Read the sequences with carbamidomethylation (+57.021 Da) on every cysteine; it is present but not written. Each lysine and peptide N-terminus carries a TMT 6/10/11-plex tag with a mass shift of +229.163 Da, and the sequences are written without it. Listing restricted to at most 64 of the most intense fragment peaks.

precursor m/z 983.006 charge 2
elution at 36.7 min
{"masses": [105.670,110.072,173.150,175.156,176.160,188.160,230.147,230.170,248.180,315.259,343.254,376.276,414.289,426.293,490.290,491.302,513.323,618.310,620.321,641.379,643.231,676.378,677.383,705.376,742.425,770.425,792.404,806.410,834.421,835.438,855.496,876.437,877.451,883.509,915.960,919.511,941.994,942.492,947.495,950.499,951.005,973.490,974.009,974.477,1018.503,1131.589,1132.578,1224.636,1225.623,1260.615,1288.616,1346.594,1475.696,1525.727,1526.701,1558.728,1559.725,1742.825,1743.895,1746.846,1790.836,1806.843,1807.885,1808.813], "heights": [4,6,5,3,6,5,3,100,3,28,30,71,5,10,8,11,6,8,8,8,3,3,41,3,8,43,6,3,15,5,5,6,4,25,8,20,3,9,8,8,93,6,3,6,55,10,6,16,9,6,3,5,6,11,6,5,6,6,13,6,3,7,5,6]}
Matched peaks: cleaved tag at 230.17, a_1 at 315.26, b_1 at 343.25, y_1 at 376.28, b_2-CH4SO at 426.29, b_2 at 490.29, y_2 at 491.30, b_3-CH4SO at 513.32, b_4-CH4SO at 641.38, int. PEDWD at 643.23, y_3 at 677.38, b_4 at 705.38, b_5-CH4SO at 770.43, y_4 at 792.40, b_5 at 834.42, b_6-CH4SO at 883.51, a_6 at 919.51, b_6 at 947.50, precursor-CH4SO^2 at 951.01, precursor-H2O^2 at 974.01, precursor-NH3^2 at 974.48, y_6 at 1018.50, y_7 at 1131.59, b_9-CH4SO at 1224.64, y_8 at 1260.62, b_9 at 1288.62, y_10 at 1475.70, b_11-CH4SO at 1525.73
Assignment: LM(+15.99)SQELPEDWDK (0.99)
Elemental formula: C81[13C]8H139N17[15N]2O28S
Calculated monoisotopic mass: 1963.9967 Da
Bonds covered: 9 of 11
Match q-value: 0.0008
From protein: Protein disulfide-isomerase (P4HB, P07237)
Observed mass: 1963.997 Da
Peptide ends: one end was not made by the enzyme
Stretches of unproven order: S3-Q4, P7-E8

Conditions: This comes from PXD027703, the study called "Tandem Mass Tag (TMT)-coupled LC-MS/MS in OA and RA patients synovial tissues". In terms of species, the sample is from Homo sapiens. Conditions of this sample: run type: fraction series; material: synovial tissue; mixed groups: rheumatoid arthritis pools and osteoarthritis pools; extract: high pH reversed-phase peptide fraction. The proteins were cleaved with trypsin. Instrument and fragmentation method: Q Exactive, HCD.